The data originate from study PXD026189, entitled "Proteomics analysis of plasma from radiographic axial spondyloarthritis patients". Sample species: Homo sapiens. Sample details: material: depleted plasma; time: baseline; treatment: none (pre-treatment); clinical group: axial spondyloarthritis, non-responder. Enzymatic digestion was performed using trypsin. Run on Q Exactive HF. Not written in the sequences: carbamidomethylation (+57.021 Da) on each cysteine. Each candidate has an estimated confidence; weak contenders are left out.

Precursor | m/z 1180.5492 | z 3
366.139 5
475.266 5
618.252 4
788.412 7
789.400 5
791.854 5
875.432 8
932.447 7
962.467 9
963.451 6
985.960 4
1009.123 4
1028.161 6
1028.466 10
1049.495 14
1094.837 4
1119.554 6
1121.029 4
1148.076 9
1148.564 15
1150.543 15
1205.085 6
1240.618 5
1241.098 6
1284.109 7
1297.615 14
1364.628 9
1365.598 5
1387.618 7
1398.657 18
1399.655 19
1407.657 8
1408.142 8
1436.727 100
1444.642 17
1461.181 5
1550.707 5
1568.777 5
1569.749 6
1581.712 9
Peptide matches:
  EKSLGPNSCSANGPGLYLIHGPNLYCYSDVEK (prob. 90%)
Mods: only the fixed ones
Elemental formula: C154H235N41O51S2
Monoisotopic mass: 3538.6497 Da
Precursor error: -6.8 ppm
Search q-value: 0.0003
Protein match: Hemopexin (HPX, P02790)
Position in protein: 410-441
Organism: Homo sapiens
Peptide ends: one end was not made by the enzyme
Order not shown by the fragments: E1-N7, S8-C9, G15-L16, Y17-I19, P22-K32
Matched peaks: 985.960: y_16 2+, 1119.554: y_19 2+, 1148.076: y_20 2+, 1205.085: y_21 2+, 1240.618: y_22 2+, 1284.109: y_23 2+, 1387.618: y_11, 1398.657: y_25-H2O 2+, 1399.655: b_14, 1407.657: y_25 2+, 1444.642: y_12, 1569.749: b_16, 1581.712: y_13